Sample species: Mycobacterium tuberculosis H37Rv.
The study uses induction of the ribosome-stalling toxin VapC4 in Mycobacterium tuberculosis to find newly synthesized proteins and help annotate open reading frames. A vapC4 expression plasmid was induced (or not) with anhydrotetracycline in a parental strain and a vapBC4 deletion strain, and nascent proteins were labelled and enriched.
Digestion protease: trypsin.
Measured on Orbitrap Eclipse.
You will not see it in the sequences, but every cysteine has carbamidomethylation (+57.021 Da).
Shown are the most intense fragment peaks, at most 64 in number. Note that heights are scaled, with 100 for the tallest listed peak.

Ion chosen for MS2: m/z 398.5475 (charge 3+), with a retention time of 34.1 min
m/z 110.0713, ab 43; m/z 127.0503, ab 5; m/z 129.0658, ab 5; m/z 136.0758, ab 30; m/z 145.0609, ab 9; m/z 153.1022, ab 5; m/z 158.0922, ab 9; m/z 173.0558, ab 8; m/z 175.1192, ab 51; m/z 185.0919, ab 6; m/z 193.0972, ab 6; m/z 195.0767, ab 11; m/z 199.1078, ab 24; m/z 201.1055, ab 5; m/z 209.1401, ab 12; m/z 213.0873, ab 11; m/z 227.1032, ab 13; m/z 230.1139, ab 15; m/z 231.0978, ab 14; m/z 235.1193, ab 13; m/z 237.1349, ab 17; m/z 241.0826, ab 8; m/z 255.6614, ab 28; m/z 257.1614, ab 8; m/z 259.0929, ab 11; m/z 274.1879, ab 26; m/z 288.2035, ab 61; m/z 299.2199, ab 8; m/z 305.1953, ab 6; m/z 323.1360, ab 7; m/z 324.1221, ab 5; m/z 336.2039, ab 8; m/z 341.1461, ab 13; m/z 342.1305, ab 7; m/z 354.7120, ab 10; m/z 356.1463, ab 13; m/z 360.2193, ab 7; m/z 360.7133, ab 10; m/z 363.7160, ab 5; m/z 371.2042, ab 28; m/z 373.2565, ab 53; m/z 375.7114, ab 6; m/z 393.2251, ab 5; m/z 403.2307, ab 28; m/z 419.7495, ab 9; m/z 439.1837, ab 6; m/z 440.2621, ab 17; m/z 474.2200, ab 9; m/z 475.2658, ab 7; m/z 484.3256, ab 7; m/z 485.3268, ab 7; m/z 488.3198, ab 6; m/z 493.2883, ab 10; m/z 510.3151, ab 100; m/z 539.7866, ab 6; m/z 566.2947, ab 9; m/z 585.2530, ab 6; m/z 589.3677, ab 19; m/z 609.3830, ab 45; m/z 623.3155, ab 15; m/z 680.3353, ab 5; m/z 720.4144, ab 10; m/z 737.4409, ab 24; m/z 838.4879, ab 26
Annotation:
y1 175.1192
y2 274.1879
y3 373.2565
y4 510.3151
y4++ 255.6614
y5 609.3830
y5++ 305.1953
y6 737.4409
y7 838.4879
y7++ 419.7495
b2 227.1032
b3 356.1463
b5 585.2530
y1-NH3 158.0922
y2-NH3 257.1614
y4-NH3 493.2883
y6-NH3 720.4144
y6-NH3++ 360.7133
y8-H2O++ 475.2658
y9-H2O++ 539.7866
b4-H2O 439.1837
a2 199.1078
internal VH-CO 209.1401
internal ET-H2O 213.0873
internal TQ 230.1139
internal ET 231.0978
internal VH 237.1349
internal EE-H2O 241.0826
internal EE 259.0929
internal VHV 336.2039
immonium H 110.0713
Shortlist:
1. PEETQVHVVR (confidence 99%)
Elemental formula: C51H84N16O17
Error: +0.5 ppm
Bond coverage: 8 of 9
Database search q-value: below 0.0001
Species: Mycobacterium tuberculosis
Precursor neutral mass: 1192.621 Da
Order taken from the database: P1-E2
Probable co-eluting peptide: DGGYDIR (2+, m/z 398.19): b2 173.0558, y2 288.2035, y3 403.2307, y4 566.2947, y5 623.3155, y6 680.3353